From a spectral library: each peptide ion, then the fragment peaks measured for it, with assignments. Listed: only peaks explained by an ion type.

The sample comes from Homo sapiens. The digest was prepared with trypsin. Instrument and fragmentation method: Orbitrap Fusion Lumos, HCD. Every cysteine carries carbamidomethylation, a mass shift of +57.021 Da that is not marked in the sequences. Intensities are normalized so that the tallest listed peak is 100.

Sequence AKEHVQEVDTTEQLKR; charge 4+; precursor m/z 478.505
[110.071:16] = imm H|[175.119:60] = y1|[249.098:19] = int EH-H2O|[258.109:14] = int QE|
[264.169:15] = y4-NH3++|[267.109:24] = int EH|[303.214:37] = y2|[328.198:14] = y5-H2O++|
[347.188:20] = b6++|[366.178:16] = int EHV|[387.728:22] = y6++|[411.710:31] = b7++|
[416.299:41] = y3|[438.251:62] = y7++|[461.244:21] = b8++|[466.242:54] = b4|
[474.002:15] = p-H2O++++|[474.250:41] = p-NH3++++|[474.499:16] = p-NH3++++ isotope|[495.766:100] = y8++|
[518.758:30] = b9++|[544.358:75] = y4|[545.300:34] = y9++|[560.277:16] = b10-H2O++|
[569.285:14] = b10++|[571.294:31] = y14+++|[609.822:37] = y10++|[613.992:22] = y15+++|
[664.846:27] = y11-H2O++|[665.340:45] = y11-NH3++|[673.402:65] = y5|[673.853:21] = y11++|
[774.450:42] = y6|[822.415:23] = b7|[875.500:21] = y7|[990.527:39] = y8
P(correct): 99%

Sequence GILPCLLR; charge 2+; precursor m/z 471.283
[143.117:23] = a2|[171.112:18] = b2|[175.118:5] = y1|[199.180:3] = int IL-CO|
[227.175:4] = int IL|[258.090:3] = int PC|[284.196:3] = b3|[288.202:2] = y2|
[329.688:45] = y5++|[371.175:2] = int LPC|[386.230:6] = y6++|[401.286:2] = y3|
[484.257:2] = int ILPC|[561.316:13] = y4|[641.341:2] = y5-NH3|[658.369:100] = y5|
[771.452:15] = y6
P(correct): 99%

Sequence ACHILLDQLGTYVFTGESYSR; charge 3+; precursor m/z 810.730
[120.080:10] = imm F|[136.075:31] = imm Y|[175.118:8] = y1|[244.092:6] = int DQ|
[251.150:9] = int HI|[369.133:8] = b3|[482.217:11] = b4|[512.245:13] = y4|
[532.780:5] = b9++|[567.310:8] = a5|[595.301:17] = b5|[611.820:5] = b11++|
[698.309:44] = y6|[708.385:16] = b6|[799.356:51] = y7|[823.412:9] = b7|
[946.424:100] = y8|[951.470:25] = b8|[1045.492:58] = y9|[1064.553:15] = b9|
[1121.574:9] = b10|[1204.614:13] = b11-H2O|[1208.558:18] = y10|[1222.624:9] = b11|
[1223.625:10] = b11 isotope|[1309.602:10] = y11|[1348.611:6] = y12-H2O|[1366.623:14] = y12|
[1385.688:5] = b12
P(correct): 99%